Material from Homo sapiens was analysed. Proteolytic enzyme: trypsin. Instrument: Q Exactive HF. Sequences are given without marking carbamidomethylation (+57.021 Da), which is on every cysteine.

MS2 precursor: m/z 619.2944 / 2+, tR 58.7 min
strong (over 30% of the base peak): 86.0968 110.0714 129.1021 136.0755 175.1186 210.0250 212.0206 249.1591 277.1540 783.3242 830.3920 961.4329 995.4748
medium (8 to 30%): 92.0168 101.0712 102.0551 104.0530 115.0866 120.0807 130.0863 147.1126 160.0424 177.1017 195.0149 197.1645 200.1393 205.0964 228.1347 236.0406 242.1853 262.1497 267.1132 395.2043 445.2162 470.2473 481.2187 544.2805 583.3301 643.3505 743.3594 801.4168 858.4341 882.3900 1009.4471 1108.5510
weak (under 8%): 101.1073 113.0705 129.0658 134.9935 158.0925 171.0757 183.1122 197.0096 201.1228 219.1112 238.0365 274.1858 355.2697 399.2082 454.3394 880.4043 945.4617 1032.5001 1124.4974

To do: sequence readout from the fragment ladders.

Taking the precursor at m/z 619.2944 with its charge of 2+, we get a neutral mass of 1236.574 Da.

y series, read from the C-terminus, starting from water plus a proton (19.018):
y1 175.1186: +156.1008 = R
y2 262.1497: +87.0311 = S
y3 399.2082: +137.0585 = H
y4 470.2473: +71.0391 = A
y5 583.3301: +113.0828 = L/I
y6 743.3594: +160.0293 = C(+57.02)
y7 830.3920: +87.0326 = S
y8 961.4329: +131.0409 = M
y9 1124.4974: +163.0645 = Y
How far from the last y ion to MH+? 113.08 = L/I

Match: LYMSCIAHSR, calculated mass 1236.574 Da. The masses do not tell L from I, so that choice is not read from the ladders.

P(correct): 0.99
Peak assignments: {"imm. L/I": 86.0968, "imm. M": 104.0530, "imm. H": 110.0714, "imm. Y": 136.0755, "y1-NH3": 158.0925, "y1": 175.1186, "a2": 249.1591, "y2": 262.1497, "b2": 277.1540, "y3": 399.2082, "y4": 470.2473, "y8++": 481.2187, "y5": 583.3301, "y6": 743.3594, "y7": 830.3920, "y8": 961.4329, "y9": 1124.4974}